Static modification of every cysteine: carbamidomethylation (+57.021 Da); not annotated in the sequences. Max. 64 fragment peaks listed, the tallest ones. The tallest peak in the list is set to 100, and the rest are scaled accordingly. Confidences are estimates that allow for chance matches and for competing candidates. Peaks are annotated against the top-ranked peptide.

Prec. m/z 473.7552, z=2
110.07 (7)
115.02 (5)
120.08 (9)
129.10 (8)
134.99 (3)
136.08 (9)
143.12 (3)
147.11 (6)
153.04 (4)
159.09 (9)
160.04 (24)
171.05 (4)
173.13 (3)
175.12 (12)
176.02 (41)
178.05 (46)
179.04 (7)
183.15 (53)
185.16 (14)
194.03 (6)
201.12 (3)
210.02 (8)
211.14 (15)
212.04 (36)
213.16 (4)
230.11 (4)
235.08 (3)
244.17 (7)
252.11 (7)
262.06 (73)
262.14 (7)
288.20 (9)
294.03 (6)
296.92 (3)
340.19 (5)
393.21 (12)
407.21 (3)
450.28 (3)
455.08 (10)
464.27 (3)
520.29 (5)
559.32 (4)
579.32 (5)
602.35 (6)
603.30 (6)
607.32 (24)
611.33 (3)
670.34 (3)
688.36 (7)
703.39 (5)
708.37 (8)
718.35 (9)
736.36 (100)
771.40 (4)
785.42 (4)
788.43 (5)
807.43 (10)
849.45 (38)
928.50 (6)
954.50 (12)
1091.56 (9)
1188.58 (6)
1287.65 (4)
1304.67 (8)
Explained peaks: y1 175.12; a2 183.15; b2 211.14; b3 340.19; y3 407.21; y4 520.29; y5 607.32; y6-H2O 718.35; y6 736.36; y7 849.45
Candidates, best first:
1. PIESLMTR, probability 99%
Mods: none
Chemical formula: C40H71N11O13S
Precursor error: +0.5 ppm
Matched intensity: 34%
Cleavages seen: 6 of 7
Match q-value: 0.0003
Species: Homo sapiens
Neutral mass: 945.496 Da
Stretches of unproven order: M6-T7

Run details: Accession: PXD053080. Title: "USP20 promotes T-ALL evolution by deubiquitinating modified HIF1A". Taxonomy: Homo sapiens. Sample details: material: cell lysate immunoprecipitate; genotype: USP20-Flag overexpression; treatment: anti-Flag (USP20-Flag) pull-down. Cleavage enzyme: trypsin. The measurements were made on Orbitrap Exploris 480. Note that fragments of known charge are reported as if singly charged.